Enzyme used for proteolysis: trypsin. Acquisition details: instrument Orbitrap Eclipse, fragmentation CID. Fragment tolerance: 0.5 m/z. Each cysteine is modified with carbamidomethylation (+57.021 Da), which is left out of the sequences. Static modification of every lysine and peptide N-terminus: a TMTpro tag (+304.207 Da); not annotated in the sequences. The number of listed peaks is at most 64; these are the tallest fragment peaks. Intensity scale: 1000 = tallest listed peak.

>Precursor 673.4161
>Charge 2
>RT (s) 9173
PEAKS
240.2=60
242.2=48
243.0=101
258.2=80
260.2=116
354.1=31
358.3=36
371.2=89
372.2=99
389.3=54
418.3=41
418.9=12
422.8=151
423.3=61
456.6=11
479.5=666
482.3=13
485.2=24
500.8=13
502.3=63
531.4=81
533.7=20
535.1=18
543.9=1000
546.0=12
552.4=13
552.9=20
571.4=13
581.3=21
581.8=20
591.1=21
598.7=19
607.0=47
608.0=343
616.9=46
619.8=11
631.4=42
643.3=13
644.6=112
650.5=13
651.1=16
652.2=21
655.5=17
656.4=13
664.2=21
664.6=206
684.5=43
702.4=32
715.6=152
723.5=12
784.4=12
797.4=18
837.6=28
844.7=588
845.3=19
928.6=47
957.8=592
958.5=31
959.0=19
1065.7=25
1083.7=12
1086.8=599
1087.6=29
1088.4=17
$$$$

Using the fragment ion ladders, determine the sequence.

The precursor at m/z 673.4161, charge 2+, has a neutral mass of 1344.818 Da.

The y-ion series, read from the C-terminus, with a start of 19.018 (water plus a proton):
y2 260.2: +241.2 = a mass that would fit L/I + Q
y3 389.3: +129.1 = E
y4 502.3: +113.0 = L/I
y5 631.4: +129.1 = E
y6 702.4: +71.0 = A
y8 928.6: +226.2 = a mass that would fit E + P, or L/I + L/I
Remaining mass between the last y ion and MH+: 417.2 = L/I with the terminal +304.21

b-ion series, N-terminus onward, starting at 1.007 (a proton):
b1 418.3: +417.3 = L/I with the terminal +304.21
b2 531.4: +113.1 = L/I
b3 644.6: +113.2 = L/I
b4 715.6: +71.0 = A
b5 844.7: +129.1 = E
b6 957.8: +113.1 = L/I
b7 1086.8: +129.0 = E
From the last b ion to the whole peptide (MH+, less water): 241.0 = a mass that would fit L/I + Q

Result: LLLAELE<241.2>, incomplete where a mass is shown. Any L could be I.

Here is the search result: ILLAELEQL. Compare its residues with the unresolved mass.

The gap of 241.2 is QL, calculated 241.143.
Calculated mass 1344.819 Da; observed 1344.818 Da.

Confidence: firm, 99%
Peak assignments: 242.2 y2-H2O+, 260.2 y2+, 372.2 y3-NH3+, 389.3 y3+, 418.3 b1+, 502.3 y4+, 531.4 b2+, 631.4 y5+, 644.6 b3+, 664.6 precursor-H2O++, 684.5 y6-H2O+, 702.4 y6+, 715.6 b4+, 844.7 b5+, 928.6 y8+, 957.8 b6+, 1086.8 b7+, 1087.6 b7+ isotope